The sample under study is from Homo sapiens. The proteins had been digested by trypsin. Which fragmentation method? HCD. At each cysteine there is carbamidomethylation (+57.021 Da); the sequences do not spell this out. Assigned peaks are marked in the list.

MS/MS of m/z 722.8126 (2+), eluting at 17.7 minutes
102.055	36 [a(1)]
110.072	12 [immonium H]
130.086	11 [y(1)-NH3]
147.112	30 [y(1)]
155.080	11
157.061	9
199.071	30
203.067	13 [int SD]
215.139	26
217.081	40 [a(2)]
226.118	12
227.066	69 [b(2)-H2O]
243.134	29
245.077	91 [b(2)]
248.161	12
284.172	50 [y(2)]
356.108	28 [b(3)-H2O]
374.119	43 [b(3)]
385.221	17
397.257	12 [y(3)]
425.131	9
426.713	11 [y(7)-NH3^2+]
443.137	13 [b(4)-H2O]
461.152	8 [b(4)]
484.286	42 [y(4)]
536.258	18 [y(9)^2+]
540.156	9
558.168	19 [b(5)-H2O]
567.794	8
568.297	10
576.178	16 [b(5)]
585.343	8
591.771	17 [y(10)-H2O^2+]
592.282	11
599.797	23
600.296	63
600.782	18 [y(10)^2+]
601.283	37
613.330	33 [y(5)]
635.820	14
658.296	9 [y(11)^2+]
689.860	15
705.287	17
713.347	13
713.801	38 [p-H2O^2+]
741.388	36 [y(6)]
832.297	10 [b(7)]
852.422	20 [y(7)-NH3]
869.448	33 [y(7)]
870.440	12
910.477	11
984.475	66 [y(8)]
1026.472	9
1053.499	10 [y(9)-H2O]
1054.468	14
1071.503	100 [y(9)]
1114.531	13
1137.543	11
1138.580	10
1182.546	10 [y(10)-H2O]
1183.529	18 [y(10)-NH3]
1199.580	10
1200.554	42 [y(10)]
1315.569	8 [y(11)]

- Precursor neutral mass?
  1443.611 Da, where the mass equals 2 times (m/z − 1.00728).

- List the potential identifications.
  [Acetyl]-SDESDQQESLHK 99%

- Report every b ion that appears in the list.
  b2, b3, b4, b5 and b7.

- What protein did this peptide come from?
  Translation initiation factor eIF2B subunit beta (EIF2B2, P49770), residues 100 to 111.

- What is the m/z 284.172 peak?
  Ion y(2) is the peak at m/z 284.172: the last 2 residues (HK), charge 1+.

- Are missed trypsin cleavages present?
  No missed sites.